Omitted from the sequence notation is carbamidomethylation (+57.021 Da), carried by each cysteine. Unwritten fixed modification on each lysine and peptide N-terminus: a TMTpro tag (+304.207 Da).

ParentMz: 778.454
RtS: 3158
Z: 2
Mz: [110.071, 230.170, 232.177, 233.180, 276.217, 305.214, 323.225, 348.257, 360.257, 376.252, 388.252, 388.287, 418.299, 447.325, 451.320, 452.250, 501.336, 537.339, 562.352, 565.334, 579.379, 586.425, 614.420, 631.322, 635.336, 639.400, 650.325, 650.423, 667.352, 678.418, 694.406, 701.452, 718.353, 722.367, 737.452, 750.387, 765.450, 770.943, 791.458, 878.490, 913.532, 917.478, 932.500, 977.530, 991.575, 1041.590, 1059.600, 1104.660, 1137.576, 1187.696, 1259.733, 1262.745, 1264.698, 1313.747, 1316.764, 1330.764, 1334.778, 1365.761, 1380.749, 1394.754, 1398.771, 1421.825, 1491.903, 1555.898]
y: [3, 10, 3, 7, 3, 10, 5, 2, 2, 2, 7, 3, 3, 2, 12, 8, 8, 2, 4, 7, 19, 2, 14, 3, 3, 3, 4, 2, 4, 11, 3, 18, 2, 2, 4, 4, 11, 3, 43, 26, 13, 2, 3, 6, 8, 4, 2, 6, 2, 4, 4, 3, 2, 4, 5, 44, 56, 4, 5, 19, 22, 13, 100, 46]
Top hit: M[Oxidation]LLSPDQK [99%]
Modified residues: oxidation on M1
Calculated monoisotopic mass: 1554.8937 Da
Intensity explained: 43%
Backbone bonds with an ion: 7 of 7
Protein: Hepatic and glial cell adhesion molecule (Hepacam, A0A8I6B3X3)
Protein positions: 193-200
Organism: Rattus norvegicus
Neutral mass: 1554.893 Da
Fragment ions:
intact tag	305.214
y(1)	451.320
b(1)	452.250
b(2)-64	501.336
a(2)	537.339
y(2)-17	562.352
b(2)	565.334
y(2)	579.379
b(3)-64	614.420
a(3)	650.423
b(3)	678.418
y(3)	694.406
b(4)-64	701.452
a(4)	737.452
b(4)	765.450
y(4)	791.458
y(5)	878.490
b(6)-64	913.532
b(6)	977.530
y(6)	991.575
b(7)-64	1041.590
y(7)	1104.660
parent	1555.898

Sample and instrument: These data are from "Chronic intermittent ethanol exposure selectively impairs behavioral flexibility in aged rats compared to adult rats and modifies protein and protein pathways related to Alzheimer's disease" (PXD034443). Organism: Rattus norvegicus. Conditions of this sample: material: hippocampus; time: aged (70 weeks old at start); tmt mix: ethanol gavage and water gavage rats; fraction: 8. Proteolytic enzyme: trypsin. For these measurements the instrument was Q Exactive HF.